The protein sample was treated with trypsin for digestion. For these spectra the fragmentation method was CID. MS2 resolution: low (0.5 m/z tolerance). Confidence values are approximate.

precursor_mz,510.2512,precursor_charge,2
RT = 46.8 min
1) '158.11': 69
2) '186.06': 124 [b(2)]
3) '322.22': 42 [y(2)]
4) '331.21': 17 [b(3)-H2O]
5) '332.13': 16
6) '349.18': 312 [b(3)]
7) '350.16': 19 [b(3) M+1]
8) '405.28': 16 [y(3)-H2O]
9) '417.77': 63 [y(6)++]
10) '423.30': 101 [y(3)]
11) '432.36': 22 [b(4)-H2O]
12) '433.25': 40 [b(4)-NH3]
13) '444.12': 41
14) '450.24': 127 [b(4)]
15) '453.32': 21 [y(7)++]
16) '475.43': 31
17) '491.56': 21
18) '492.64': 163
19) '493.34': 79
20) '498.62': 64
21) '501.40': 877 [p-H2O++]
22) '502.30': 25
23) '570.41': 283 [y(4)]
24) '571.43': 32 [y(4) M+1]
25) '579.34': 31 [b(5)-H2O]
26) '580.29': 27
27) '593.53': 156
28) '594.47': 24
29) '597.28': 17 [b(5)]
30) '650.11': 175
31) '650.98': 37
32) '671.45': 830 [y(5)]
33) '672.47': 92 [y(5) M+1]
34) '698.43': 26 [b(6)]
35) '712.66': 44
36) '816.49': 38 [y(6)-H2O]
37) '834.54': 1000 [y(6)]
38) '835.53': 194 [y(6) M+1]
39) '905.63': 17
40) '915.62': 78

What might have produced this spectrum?
  NAYTFTFR, probability 99%